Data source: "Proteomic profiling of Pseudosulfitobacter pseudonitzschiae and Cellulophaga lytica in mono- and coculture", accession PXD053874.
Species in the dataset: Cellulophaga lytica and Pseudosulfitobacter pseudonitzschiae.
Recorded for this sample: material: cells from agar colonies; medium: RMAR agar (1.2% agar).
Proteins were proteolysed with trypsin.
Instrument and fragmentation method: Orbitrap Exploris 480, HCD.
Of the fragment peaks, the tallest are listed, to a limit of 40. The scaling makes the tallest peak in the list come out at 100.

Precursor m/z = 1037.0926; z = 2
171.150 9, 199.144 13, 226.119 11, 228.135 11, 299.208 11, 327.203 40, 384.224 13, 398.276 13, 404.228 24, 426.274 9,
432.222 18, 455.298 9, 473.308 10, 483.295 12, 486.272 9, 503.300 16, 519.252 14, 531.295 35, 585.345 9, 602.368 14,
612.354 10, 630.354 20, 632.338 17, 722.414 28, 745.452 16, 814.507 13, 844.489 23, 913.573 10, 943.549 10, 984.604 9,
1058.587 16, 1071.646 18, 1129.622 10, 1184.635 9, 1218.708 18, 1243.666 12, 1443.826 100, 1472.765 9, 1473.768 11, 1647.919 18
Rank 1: VVAGVGFPQFSAVLEVAAAIK (prob. 0.99)
PTMs: none
Chemical formula: C98H157N23O26
Calculated mass: 2072.1670 Da
Precursor mass error: +1.8 ppm
Matched intensity: 60%
Bond coverage: 11 of 20
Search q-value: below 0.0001
Protein's organism: Cellulophaga lytica
Precursor neutral mass: 2072.171 Da
Order not shown by the fragments: A3-G4, P8-Q9, L14-V16, A17-K21
Annotation: 1443.826: y14, 327.203: b4, 722.414: y14(2+), 630.354: b7, 1647.919: y16, 1218.708: y12, 1071.646: y11, 602.368: a7, 199.144: b2, 814.507: y8, 398.276: a5, 483.295: b6, 299.208: a4, 228.135: VAG internal, 226.119: PQ internal, 913.573: y9, 473.308: y5, 612.354: b7-18, 455.298: a6, 426.274: b5, 171.150: a2, 984.604: y10
Likely co-fragmented peptide: MGSDPASVAFDTLSSAVTQNADVVIIDTAGR, 3+, precursor 1036.85. Ions: 404.228: y4, 519.252: y5, 632.338: y6, 844.489: y8, 1058.587: y10, 1129.622: y11, 1243.666: y12, 1472.765: y14